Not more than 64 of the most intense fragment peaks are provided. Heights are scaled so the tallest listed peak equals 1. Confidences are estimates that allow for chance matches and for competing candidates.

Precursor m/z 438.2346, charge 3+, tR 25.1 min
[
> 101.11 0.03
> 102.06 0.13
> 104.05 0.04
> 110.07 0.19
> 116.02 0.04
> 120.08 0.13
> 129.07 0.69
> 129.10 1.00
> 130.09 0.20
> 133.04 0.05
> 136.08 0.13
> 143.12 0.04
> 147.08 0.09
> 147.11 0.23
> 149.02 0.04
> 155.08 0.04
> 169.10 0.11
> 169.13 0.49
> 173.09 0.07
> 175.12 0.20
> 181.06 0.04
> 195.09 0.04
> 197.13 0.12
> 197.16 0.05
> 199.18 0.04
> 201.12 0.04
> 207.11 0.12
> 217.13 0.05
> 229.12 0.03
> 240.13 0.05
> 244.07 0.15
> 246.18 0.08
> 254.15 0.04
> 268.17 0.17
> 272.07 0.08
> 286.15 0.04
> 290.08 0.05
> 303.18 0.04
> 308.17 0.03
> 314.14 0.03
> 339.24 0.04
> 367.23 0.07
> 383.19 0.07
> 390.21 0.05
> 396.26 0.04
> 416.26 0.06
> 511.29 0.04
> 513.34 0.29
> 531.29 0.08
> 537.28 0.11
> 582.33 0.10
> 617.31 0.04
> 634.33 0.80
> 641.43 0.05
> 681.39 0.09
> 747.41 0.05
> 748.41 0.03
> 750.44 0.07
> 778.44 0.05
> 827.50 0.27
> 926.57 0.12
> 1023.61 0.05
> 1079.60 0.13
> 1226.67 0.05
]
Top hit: EC[+57.0215]PVGEKPAVVK
Conf.: 99%
Modifications: carbamidomethylation on C2; Mass error: -2.8 ppm; Intensity explained: 33%; Backbone bonds with an ion: 7 of 11; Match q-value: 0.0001
Fragment assignments: y1-H2O at 129.10, y5 at 513.34, y8 at 827.50, y1 at 147.11, y1-NH3 at 130.09, a1 at 102.06, y9 at 926.57, b2-H2O at 272.07, y2 at 246.18, y10 at 1023.61, y6 at 641.43, b2 at 290.08, immonium C(cam) at 133.04, immonium K at 101.11

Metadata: Species sampled: Schistosoma mansoni. Conditions of this sample: material: male posterior third (back end); time: adult, 45 days after mouse infection; sex: male. Protein digestion was performed with trypsin.